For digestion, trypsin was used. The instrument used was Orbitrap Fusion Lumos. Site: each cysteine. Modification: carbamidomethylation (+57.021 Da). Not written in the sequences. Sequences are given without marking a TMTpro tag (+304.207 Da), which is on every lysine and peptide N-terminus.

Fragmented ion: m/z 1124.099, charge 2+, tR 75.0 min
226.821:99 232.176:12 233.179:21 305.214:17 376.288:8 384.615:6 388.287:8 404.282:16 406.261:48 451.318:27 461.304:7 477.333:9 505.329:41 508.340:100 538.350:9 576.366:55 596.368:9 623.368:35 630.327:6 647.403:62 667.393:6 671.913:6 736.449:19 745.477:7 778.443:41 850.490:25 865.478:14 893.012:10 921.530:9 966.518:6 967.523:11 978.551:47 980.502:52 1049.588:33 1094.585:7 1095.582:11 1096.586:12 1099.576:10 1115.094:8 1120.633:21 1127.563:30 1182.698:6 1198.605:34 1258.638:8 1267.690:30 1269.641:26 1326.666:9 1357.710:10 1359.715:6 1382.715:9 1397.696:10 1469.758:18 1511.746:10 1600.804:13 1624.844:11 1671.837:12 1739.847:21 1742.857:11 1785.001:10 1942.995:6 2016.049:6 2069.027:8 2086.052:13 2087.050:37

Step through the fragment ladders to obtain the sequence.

The precursor ion (m/z 1124.099, charge 2+) has a neutral mass of 2246.183 Da.

The y-ion series, read from the C-terminus, with a start of 19.018 (water plus a proton):
y1 451.318: +432.300 = K(+304.21)
y2 508.340: +57.022 = G
y3 623.368: +115.028 = D
y4 736.449: +113.081 = L/I
y5 850.490: +114.041 = N
y6 921.530: +71.040 = A
y7 978.551: +57.021 = G
y8 1049.588: +71.037 = A
y9 1120.633: +71.045 = A
y10 1267.690: +147.057 = F
y11 1382.715: +115.025 = D
y12 1469.758: +87.043 = S
y13 1600.804: +131.046 = M
y14 1671.837: +71.033 = A
y15 1742.857: +71.020 = A
From the final y ion to the whole peptide (MH+): 504.33 = a gap consistent with L/I + S, or T + V, after taking off the terminal +304.21

We read the b series from the N-terminus, starting from a proton (1.007):
b1 406.261: +405.254 = T with the terminal +304.21
b2 505.329: +99.068 = V
b3 576.366: +71.037 = A
b4 647.403: +71.037 = A
b5 778.443: +131.040 = M
b6 865.478: +87.035 = S
b7 980.502: +115.024 = D
b8 1127.563: +147.061 = F
b9 1198.605: +71.042 = A
b10 1269.641: +71.036 = A
b11 1326.666: +57.025 = G
b12 1397.696: +71.030 = A
b13 1511.746: +114.050 = N
b14 1624.844: +113.098 = L/I
Going from the last b ion to the whole peptide (MH+ minus water): 604.34 = a stretch of undetermined residues

Result: TVAAMSDFAAGANIDGK, 2246.186 Da (calculated). Note that the steps do not separate L from I.

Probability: 99%
What each peak is: 305.214 = whole tag; 406.261 = b1; 451.318 = y1; 477.333 = a2; 505.329 = b2; 508.340 = y2; 576.366 = b3; 623.368 = y3; 647.403 = b4; 736.449 = y4; 778.443 = b5; 850.490 = y5; 865.478 = b6; 921.530 = y6; 978.551 = y7; 980.502 = b7; 1049.588 = y8; 1099.576 = a8; 1115.094 = precursor-H2O^2; 1120.633 = y9; 1127.563 = b8; 1198.605 = b9; 1267.690 = y10; 1269.641 = b10; 1326.666 = b11; 1382.715 = y11; 1397.696 = b12; 1469.758 = y12; 1511.746 = b13; 1600.804 = y13; 1624.844 = b14; 1671.837 = y14; 1739.847 = b15; 1742.857 = y15